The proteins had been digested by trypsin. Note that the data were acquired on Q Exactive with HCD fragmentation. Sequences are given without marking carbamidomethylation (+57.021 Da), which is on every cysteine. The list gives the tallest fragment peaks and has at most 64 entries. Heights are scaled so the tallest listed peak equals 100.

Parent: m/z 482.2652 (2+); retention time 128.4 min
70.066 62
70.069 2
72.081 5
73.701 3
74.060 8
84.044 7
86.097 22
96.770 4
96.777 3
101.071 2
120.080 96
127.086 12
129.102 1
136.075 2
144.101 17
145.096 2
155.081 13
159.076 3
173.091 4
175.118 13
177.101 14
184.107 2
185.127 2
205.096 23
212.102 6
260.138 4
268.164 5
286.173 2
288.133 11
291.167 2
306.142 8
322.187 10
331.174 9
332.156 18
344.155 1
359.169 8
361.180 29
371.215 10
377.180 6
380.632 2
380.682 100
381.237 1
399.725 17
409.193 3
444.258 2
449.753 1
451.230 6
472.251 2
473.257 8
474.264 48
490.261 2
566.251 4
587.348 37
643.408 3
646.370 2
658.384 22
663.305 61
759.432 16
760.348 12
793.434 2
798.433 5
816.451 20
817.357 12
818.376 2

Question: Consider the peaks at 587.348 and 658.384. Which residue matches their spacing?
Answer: The spacing comes out at 71.036. That corresponds to alanine (A), residue mass 71.037.

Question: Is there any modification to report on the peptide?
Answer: No.

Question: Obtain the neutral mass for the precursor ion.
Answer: Using (m/z − 1.00728) × 2, the mass is 962.516 Da.

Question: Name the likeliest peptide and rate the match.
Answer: FGTAILGER
Match confidence: 99%
Alternative assignments: nothing close

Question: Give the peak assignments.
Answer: y(1) (175.118), y(3) (361.180), y(4) (474.264), y(5) (587.348), y(6) (658.384), y(7) (759.432), y(8) (816.451), b(2) (205.096), b(3) (306.142), b(4) (377.180), b(5) (490.261), y(3)-17 (344.155), y(7)-18(2+) (371.215), y(8)-18(2+) (399.725), b(3)-18 (288.133), b(4)-18 (359.169), b(5)-18 (472.251), a(2) (177.101), prec-18(2+) (473.257), int TA-28 (145.096), int TA-18 (155.081), int GT (159.076), int TA (173.091), int AI (185.127), int TAI-18 (268.164), int TAI (286.173), imm(T) (74.060), imm(E-18) (84.044), imm(L/I) (86.097), imm(F) (120.080)

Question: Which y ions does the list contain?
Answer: y1, y3, y4, y5, y6, y7 and y8.

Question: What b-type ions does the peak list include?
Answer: b2, b3, b4 and b5.

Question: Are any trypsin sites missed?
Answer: Missed cleavages: none.

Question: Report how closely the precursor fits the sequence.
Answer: With a calculated m/z of 482.2665, the error comes to -2.8 ppm.